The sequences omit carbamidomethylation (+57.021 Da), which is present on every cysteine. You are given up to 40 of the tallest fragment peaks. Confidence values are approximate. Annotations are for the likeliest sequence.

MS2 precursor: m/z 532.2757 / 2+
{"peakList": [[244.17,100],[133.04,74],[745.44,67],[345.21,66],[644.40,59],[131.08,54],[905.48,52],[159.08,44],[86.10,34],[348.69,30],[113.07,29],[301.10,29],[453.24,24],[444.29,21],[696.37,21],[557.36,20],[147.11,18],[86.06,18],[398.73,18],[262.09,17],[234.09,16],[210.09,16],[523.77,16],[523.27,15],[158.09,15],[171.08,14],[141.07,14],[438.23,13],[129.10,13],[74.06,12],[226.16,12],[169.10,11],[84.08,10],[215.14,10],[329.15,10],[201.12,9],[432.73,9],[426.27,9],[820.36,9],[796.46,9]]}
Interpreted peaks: 147.11 = y1 +K; 244.17 = y2 +P; 345.21 = y3 +T; 444.29 = y4 +V; 557.36 = y5 +I; 644.40 = y6 +S; 745.44 = y7 +T; 905.48 = y8 +C; 453.24 = y8²⁺; 159.08 = b2 +GT; 129.10 = y1-H2O; 226.16 = y2-H2O; 426.27 = y4-H2O; 141.07 = b2-H2O; 301.10 = b3-H2O; 131.08 = a2; 523.27 = parent-H2O²⁺; 201.12 = int SI; 234.09 = int TC-CO; 262.09 = int TC; 74.06 = Imm-T; 84.08 = Imm-K-NH3; 86.10 = Imm-L/I; 133.04 = Imm-C(cam); 523.77 = parent-H2O²⁺ 13C
Top hit: GTCTSIVTPK
Confidence: very high
Theoretical neutral mass: 1062.5379 Da; Precursor neutral mass: 1062.537 Da

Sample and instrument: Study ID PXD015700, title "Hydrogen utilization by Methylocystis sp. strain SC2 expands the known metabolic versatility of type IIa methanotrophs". Material from Methylocystis hydrogenophila was analysed. Sample details: strain: SC2; material: cells. Protease for the digest: trypsin. Mass spectrometer: Q Exactive.